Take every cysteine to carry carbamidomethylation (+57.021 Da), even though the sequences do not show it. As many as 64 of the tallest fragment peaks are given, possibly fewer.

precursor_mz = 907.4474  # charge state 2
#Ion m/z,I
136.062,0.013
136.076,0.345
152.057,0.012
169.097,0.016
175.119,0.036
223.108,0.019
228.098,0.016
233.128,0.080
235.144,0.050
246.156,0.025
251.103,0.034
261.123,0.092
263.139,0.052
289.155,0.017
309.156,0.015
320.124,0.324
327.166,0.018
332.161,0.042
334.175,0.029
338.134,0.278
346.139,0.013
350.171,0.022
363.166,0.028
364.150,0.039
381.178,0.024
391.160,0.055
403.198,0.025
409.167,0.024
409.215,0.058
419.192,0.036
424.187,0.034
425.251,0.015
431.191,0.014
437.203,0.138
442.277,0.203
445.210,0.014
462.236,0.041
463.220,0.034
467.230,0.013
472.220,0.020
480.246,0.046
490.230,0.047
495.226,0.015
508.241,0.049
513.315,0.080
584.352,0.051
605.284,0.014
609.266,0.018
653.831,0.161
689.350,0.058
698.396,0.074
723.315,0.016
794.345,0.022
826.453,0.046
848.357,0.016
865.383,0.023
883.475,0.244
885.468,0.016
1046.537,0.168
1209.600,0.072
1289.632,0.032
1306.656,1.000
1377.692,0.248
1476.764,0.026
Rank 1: SSYVAPYYGQNAAPVAR
Certainty: 99%
Close rivals: none
PTMs: none
Formula: C82H120N22O25
Theoretical neutral mass: 1812.8795 Da
Precursor mass error: +0.4 ppm
Bonds covered: 13 of 16
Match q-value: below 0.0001
From protein: Uncharacterized lipoprotein SAV2368 (SAV2368, Q99RQ9)
Position in protein: 101-117
Annotated peaks:
- Imm-Y, 136.08
- int AP, 169.10
- y1, 175.12
- int SY-CO, 223.11
- int PY-CO, 233.13
- int YV-CO, 235.14
- y2, 246.16
- int SY, 251.10
- int PY, 261.12
- int YV, 263.14
- b3-H2O, 320.12
- int APY, 332.16
- int YVA, 334.18
- b3, 338.13
- int SYV, 350.17
- b4-H2O, 419.19
- int PYY, 424.19
- y4-NH3, 425.25
- b4, 437.20
- y4, 442.28
- a5, 480.25
- b5-H2O, 490.23
- int APYY, 495.23
- b5, 508.24
- y5, 513.32
- y6, 584.35
- int PYYGQ, 609.27
- y12^2+, 653.83
- y13^2+, 689.35
- y7, 698.40
- int PYYGQN, 723.32
- y8, 826.45
- y9, 883.48
- y10, 1046.54
- y11, 1209.60
- y12-NH3, 1289.63
- y12, 1306.66
- y13, 1377.69
- y14, 1476.76

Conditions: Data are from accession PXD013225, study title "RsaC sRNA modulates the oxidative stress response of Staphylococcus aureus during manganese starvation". The sample is from Staphylococcus aureus. The study examines how the atypical small RNA RsaC of Staphylococcus aureus controls the oxidative stress response, manganese import and nutritional immunity. Label-free proteomics compared cytoplasmic proteins of tested strains grown for 6 h in BHI or in manganese-depleted (chelex-treated) BHI with or without added MnCl2. The sample: material: cytoplasmic proteins; method: label-free nanoLC-MS/MS. The peptides result from digestion with trypsin.